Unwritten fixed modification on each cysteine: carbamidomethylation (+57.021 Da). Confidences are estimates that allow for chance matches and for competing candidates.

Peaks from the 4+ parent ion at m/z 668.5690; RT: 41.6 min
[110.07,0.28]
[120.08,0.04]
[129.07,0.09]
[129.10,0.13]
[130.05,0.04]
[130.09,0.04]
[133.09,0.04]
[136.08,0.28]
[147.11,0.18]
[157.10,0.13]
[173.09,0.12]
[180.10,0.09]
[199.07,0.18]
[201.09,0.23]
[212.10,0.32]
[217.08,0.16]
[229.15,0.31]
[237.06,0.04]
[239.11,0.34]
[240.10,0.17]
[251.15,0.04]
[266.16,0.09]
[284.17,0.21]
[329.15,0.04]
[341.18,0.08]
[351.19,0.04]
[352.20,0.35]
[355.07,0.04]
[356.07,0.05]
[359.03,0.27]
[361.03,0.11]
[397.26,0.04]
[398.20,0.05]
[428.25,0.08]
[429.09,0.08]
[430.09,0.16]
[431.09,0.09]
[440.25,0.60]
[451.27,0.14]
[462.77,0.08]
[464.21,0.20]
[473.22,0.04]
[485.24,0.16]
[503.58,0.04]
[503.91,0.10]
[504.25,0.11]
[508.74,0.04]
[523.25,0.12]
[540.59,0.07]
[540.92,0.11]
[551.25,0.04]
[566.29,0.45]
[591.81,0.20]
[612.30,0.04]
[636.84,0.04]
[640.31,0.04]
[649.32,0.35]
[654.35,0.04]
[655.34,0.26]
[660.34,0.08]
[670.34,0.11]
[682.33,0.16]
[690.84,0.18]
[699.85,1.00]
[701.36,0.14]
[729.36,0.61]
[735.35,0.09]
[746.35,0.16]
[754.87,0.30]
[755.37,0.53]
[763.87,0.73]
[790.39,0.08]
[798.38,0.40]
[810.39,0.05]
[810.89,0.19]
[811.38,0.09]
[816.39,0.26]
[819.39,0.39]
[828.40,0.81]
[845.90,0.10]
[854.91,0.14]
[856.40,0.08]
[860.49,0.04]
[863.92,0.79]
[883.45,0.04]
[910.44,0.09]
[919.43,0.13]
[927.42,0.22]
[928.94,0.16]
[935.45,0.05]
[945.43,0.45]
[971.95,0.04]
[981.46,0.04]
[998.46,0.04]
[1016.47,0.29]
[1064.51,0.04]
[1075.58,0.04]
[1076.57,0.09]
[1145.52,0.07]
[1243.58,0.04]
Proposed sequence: THIVDYSEAEQTDEELREEIHK - firm
Mods: none; Error: +2.2 ppm; Matched intensity: 68%; Protein: Mitochondrial Rho GTPase 2 (RHOT2, Q8IXI1); Location: 53-74; Species: Homo sapiens; Precursor neutral mass: 2670.247 Da; Residues whose order the peaks leave open: T1-H2, L16-R17
Peak annotations:
Imm-H: 110.07
y1-H2O: 129.10
y1-NH3: 130.09
Imm-Y: 136.08
y1: 147.11
internal-EA-CO: 173.09
internal-SE-H2O: 199.07
internal-EA: 201.09
internal-SE: 217.08
b2: 239.11
internal-HI: 251.15
y2-H2O: 266.16
y2: 284.17
internal-AEQ: 329.15
b3: 352.20
y3: 397.26
b4: 451.27
y7++: 462.77
b8-H2O++: 464.21
b8++: 473.22
b9++: 508.74
b5: 566.29
y9++: 591.81
y10-H2O++: 640.31
y10++: 649.32
y5: 655.34
y11-H2O++: 690.84
y11++: 699.85
a6: 701.36
b6: 729.36
y12-H2O++: 754.87
y12-NH3++: 755.37
y12++: 763.87
b7-H2O: 798.38
b7: 816.39
y13-H2O++: 819.39
y13++: 828.40
y14-H2O++: 854.91
y14++: 863.92
y15-H2O++: 919.43
b8-H2O: 927.42
b8: 945.43
y16++: 971.95
b9-H2O: 998.46
b9: 1016.47
b10: 1145.52

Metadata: organism=Homo sapiens. The peptide ions were fragmented by HCD.